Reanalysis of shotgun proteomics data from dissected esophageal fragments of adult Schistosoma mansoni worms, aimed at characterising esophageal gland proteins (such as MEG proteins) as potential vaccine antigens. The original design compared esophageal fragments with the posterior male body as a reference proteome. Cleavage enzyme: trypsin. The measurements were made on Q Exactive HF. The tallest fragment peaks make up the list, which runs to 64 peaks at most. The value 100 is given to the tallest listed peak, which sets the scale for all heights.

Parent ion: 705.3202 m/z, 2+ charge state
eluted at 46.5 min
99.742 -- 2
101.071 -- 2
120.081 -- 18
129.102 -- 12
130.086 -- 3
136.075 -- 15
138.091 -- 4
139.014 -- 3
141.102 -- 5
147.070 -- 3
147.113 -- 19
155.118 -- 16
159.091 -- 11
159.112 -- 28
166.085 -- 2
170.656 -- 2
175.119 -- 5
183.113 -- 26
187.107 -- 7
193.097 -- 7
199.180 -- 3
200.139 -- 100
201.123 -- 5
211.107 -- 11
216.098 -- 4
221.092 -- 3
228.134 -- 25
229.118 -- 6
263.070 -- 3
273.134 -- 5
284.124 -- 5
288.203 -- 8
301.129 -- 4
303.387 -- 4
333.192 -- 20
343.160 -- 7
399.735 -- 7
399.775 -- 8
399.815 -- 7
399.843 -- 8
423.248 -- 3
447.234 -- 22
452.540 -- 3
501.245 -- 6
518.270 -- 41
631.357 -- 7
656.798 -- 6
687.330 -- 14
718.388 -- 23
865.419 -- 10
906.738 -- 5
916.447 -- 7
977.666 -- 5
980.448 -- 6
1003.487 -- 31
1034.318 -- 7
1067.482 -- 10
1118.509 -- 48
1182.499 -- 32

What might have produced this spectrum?
#1 NLDSDM(ox)SIANWK | 99%

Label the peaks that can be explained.
  129.10 y1-H2O
  130.09 y1-NH3
  147.11 y1
  159.09 imm W
  183.11 internal SI-H2O
  200.14 a2
  201.12 internal SI
  211.11 b2-NH3
  228.13 b2
  229.12 internal LD
  263.07 internal DM(ox)
  273.13 internal NW-CO
  301.13 internal NW
  333.19 y2
  343.16 b3
  447.23 y3
  501.25 y4-NH3
  518.27 y4
  631.36 y5
  718.39 y6
  865.42 y7
  916.45 y8-CH4SO
  980.45 y8
  1003.49 y9-CH4SO
  1067.48 y9
  1118.51 y10-CH4SO
  1182.50 y10

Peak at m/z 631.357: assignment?
m/z 631.357 is y5: the last 5 residues (IANWK), charge 1+.

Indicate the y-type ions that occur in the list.
y1, y2, y3, y4, y5, y6, y7, y8, y9 and y10.